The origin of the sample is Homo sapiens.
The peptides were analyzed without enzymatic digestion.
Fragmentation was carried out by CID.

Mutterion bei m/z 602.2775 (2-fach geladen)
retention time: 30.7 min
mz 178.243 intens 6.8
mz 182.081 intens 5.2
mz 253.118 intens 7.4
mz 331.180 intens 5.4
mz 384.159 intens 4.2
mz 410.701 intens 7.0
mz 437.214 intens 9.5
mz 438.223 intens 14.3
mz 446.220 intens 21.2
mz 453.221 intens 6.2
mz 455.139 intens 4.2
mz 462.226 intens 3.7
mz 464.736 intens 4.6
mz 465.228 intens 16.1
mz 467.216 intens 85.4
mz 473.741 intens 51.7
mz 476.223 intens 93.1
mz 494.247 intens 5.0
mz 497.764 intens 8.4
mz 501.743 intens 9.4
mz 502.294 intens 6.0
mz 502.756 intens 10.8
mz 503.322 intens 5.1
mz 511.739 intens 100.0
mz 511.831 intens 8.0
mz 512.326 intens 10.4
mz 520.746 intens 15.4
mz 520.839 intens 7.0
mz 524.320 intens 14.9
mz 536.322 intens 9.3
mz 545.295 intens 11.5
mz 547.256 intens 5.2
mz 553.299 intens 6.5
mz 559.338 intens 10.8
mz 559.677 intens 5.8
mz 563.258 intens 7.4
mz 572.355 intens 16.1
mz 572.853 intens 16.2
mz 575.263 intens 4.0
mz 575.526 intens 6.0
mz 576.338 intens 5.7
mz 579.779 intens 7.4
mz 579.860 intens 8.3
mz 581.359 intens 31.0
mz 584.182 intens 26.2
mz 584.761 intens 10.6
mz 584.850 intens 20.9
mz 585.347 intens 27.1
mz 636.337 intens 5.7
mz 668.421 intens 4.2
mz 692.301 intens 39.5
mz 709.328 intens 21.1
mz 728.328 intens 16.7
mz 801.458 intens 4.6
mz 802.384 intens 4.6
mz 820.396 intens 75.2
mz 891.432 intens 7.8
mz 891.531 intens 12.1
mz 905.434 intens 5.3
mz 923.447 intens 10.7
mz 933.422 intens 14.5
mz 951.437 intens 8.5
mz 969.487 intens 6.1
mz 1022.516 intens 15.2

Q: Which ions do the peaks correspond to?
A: y1 +Y at 182.081, y2 +A at 253.118, y3 +M at 384.159, y6 +SEK at 728.328, b4 at 476.223, b5 +S at 563.258, b6 +E at 692.301, b7 +K at 820.396, b7++ at 410.701, b8 +M at 951.437, b9++ +A at 511.739, y4-H2O at 494.247, b7-H2O at 802.384, b8-H2O at 933.422, b8-H2O++ at 467.216, a8 at 923.447, internal-KMA at 331.180

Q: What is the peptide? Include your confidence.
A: GRFDSEKMAY (0.99)

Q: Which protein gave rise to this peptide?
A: H(+)/Cl(-) exchange transporter 7 (CLCN7, P51798), residues 361 to 370.

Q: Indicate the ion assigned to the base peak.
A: The peak at m/z 511.739 is assigned to b9++, which represents the first 9 residues (GRFDSEKMA), charge 2+.